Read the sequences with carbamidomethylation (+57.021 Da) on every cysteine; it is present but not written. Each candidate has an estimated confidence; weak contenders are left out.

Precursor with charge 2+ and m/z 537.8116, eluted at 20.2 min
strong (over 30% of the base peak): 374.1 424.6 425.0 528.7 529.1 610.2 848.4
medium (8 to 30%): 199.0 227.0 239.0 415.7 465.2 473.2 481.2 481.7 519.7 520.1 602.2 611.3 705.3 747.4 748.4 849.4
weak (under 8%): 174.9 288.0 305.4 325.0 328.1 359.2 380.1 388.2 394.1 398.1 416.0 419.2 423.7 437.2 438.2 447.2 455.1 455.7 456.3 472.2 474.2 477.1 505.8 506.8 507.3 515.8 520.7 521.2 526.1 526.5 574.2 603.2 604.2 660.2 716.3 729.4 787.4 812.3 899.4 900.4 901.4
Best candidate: ILTHHNALR (0.99)
Molecular formula: C47H79N17O12 | Calculated mass: 1073.6094 Da | Backbone bonds with an ion: 8 of 8 | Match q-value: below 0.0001
Assigned peaks: [(288.0, "y2"), (359.2, "y3"), (473.2, "y4"), (610.2, "y5"), (747.4, "y6"), (374.1, "y6++"), (848.4, "y7"), (424.6, "y7++"), (481.2, "y8++"), (227.0, "b2"), (328.1, "b3"), (465.2, "b4"), (602.2, "b5"), (716.3, "b6"), (787.4, "b7"), (900.4, "b8"), (455.1, "y4-H2O"), (415.7, "y7-H2O++"), (447.2, "b4-H2O"), (199.0, "a2"), (437.2, "a4"), (574.2, "a5"), (529.1, "p-H2O++"), (474.2, "y4 iso1"), (603.2, "b5 iso1"), (611.3, "y5 iso1"), (748.4, "y6 iso1"), (849.4, "y7 iso1"), (901.4, "b8 iso1")]

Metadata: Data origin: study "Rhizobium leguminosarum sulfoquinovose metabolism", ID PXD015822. Derived from Rhizobium cf. leguminosarum. The sample: material: whole cell lysate; treatment: sulfoquinovose. Enzyme used for proteolysis: trypsin. MS instrument: LTQ Orbitrap Elite | fragmentation: CID. Fragment masses are of low resolution, good to about 0.5 m/z.